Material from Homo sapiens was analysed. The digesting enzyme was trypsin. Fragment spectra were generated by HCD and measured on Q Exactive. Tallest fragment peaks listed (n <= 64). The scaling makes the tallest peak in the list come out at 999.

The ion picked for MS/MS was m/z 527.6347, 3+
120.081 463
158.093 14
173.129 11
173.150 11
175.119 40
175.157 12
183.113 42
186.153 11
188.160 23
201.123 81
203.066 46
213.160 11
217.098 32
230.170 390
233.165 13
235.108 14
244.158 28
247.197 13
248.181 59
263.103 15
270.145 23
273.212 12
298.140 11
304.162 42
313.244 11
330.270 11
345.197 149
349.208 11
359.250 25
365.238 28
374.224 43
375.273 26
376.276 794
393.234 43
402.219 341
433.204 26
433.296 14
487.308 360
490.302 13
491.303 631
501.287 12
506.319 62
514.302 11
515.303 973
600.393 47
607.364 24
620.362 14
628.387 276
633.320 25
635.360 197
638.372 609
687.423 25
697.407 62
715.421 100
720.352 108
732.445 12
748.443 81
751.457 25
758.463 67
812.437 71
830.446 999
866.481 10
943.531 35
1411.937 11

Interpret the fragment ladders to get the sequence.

Precursor neutral mass is 1579.882 Da (m/z 527.6347, charge state 3+).

Reading the y ions from the C-terminus, with water plus a proton (19.018) as the start:
y1 376.276: +357.258 = K(+229.16)
y2 491.303: +115.027 = D
y3 638.372: +147.069 = F
y4 751.457: +113.085 = L/I
y5 866.481: +115.024 = D
From the final y ion to the full peptide (MH+): 714.41 = an unresolved gap

b series | from N-terminus | start H+ (1.007):
b1 345.197: +344.190 = D with the terminal +229.16
b2 402.219: +57.022 = G
b3 515.303: +113.084 = L/I
b4 628.387: +113.084 = L/I
b5 715.421: +87.034 = S
b6 830.446: +115.025 = D
b7 943.531: +113.085 = L/I
Last b ion to whole peptide (MH+, less water): 619.35 = an unresolved gap

Assigned peptide (+229.16)-DGIISDIFDK(+229.16), theoretical mass 1579.886 Da. The steps do not tell L from I, so the letters chosen there are not shown by the ladders.

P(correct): 99%
Identified fragments:
120.08 immonium F
173.13 int. IS-CO
183.11 int. IS-H2O
201.12 int. IS
203.07 int. SD
230.17 whole tag
235.11 int. FD-CO
263.10 int. FD
345.20 b1
359.25 y1-NH3
374.22 a2
376.28 y1
402.22 b2
487.31 a3
491.30 y2
515.30 b3
600.39 a4
620.36 y3-H2O
628.39 b4
638.37 y3
687.42 a5
697.41 b5-H2O
715.42 b5
751.46 y4
812.44 b6-H2O
830.45 b6
866.48 y5
943.53 b7